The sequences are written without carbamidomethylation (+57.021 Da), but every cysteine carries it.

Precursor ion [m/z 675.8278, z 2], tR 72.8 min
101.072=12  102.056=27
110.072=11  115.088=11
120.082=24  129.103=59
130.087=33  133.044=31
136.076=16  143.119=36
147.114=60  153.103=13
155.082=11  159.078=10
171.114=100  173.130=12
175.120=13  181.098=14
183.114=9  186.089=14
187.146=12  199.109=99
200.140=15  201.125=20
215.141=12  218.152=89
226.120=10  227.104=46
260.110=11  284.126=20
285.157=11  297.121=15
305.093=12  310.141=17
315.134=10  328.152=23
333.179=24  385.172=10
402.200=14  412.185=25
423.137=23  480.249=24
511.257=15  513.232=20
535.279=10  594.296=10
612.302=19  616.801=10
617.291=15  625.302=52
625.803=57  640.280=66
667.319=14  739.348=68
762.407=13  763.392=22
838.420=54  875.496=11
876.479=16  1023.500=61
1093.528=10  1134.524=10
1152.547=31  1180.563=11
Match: TPEGQVVCFDAK
Certainty: very high
Mods: only the fixed ones; Chemical formula: C58H91N15O20S; Monoisotopic mass: 1349.6286 Da; Error: +9.2 ppm; Protein: Succinate--CoA ligase [GDP-forming] subunit beta, mitochondrial (SUCLG2, Q96I99); Precursor neutral mass: 1349.641 Da; Residues whose order the peaks leave open: none
Interpreted peaks: y1 +K (147.11) | y2 +A (218.15) | y3 +D (333.18) | y4 +F (480.25) | y5 +C (640.28) | y6 +V (739.35) | y7 +V (838.42) | y9 +GQ (1023.50) | y10 +E (1152.55) | y11^2 +P (625.30) | b2 +TP (199.11) | b3 +E (328.15) | b4 +G (385.17) | b5 +Q (513.23) | b6 +V (612.30) | y1-18 (129.10) | y1-17 (130.09) | y2-18 (200.14) | y2-17 (201.13) | y10-18 (1134.52) | b2-18 (181.10) | b3-18 (310.14) | b6-18 (594.30) | a2 (171.11) | precursor-17^2 (667.32) | int GQ (186.09) | int PE (227.10) | int VC (260.11) | int PEG (284.13) | int GQV (285.16) | int EGQ-18 (297.12) | int EGQ (315.13) | int PEGQ (412.19) | int CFD (423.14) | int PEGQV (511.26) | imm(Q) (101.07) | imm(E) (102.06) | imm(F) (120.08) | imm(C(cam)) (133.04) | y11^2 13C (625.80)

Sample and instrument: Sample from Homo sapiens. Method used for fragmentation: HCD.